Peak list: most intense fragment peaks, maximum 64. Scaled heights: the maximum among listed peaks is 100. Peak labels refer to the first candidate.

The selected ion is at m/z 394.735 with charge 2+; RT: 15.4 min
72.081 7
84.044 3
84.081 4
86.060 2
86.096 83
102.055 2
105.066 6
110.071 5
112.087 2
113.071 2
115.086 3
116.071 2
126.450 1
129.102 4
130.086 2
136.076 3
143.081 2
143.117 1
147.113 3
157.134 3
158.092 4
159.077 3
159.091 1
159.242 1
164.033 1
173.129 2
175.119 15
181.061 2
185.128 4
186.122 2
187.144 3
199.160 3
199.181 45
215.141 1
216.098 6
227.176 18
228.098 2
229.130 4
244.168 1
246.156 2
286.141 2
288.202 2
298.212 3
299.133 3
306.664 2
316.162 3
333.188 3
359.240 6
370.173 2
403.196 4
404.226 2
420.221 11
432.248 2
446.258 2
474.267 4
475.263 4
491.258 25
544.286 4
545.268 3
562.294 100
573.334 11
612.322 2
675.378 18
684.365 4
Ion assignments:
175.12: y1 +R
246.16: y2 +A
333.19: y3 +S
420.22: y4 +S
491.26: y5 +A
562.29: y6 +A
675.38: y7 +L
227.18: b2 +LL
298.21: b3 +A
158.09: y1-NH3
229.13: y2-NH3
316.16: y3-NH3
403.20: y4-NH3
544.29: y6-H2O
545.27: y6-NH3
199.18: a2
115.09: int(AA-CO)
143.08: int(AA)
157.13: int(LA-CO)
159.08: int(AS)
185.13: int(LA)
86.10: immonium L/I
112.09: immonium R-NH3
Proposed peptides:
1. LLAASSAR, 0.99
Monoisotopic mass: 787.4552 Da
Bonds covered: 7 of 7
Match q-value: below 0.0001
From protein: Signal recognition particle subunit SRP72 (TGME49_275802, S8GJ89)
Organism: Toxoplasma gondii
Order not shown by the fragments: none

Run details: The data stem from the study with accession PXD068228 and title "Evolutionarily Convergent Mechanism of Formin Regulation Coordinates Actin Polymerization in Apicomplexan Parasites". Organism of origin: Toxoplasma gondii ME49. The sample: strain: ME49; extract: in-gel tryptic digest. Protease: trypsin. Source instrument: Orbitrap Eclipse.